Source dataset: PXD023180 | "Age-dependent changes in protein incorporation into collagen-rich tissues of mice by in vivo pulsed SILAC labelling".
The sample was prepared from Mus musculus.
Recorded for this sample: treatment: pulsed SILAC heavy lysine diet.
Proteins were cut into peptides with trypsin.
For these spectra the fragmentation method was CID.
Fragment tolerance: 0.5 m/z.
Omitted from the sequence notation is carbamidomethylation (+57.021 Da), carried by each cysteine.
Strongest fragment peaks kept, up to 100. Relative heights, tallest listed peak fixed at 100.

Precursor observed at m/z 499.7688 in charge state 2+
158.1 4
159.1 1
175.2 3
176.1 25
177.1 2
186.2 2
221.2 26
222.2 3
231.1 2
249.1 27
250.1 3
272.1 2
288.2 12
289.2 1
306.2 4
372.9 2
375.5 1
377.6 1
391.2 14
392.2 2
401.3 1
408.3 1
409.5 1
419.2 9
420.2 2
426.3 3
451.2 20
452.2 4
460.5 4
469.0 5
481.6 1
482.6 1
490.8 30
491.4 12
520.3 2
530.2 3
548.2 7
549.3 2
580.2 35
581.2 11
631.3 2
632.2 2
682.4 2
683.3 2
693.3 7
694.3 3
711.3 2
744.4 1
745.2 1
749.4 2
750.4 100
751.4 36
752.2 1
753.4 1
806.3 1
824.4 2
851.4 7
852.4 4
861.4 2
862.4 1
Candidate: FTGLQ[Deamidated]YLR - very strong
Modifications: deamidation on Q5
Error: -0.2 ppm
Share of listed intensity explained: 78%
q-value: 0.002
Protein: Lumican (Lum, P51885)
Protein positions: 228-235
Order not fixed by the main ion series: none
Fragment annotation: 158.1 y1-NH3, 175.2 y1, 221.2 a2, 231.1 b2-H2O, 249.1 b2, 288.2 y2, 306.2 b3, 391.2 a4, 419.2 b4, 420.2 b4 isotope, 426.3 y7^2+, 451.2 y3, 452.2 y3 isotope, 490.8 p-H2O^2+, 530.2 b5-H2O, 548.2 b5, 549.3 b5 isotope, 580.2 y4, 581.2 y4 isotope, 750.4 y6, 751.4 y6 isotope, 824.4 b7, 851.4 y7, 852.4 y7 isotope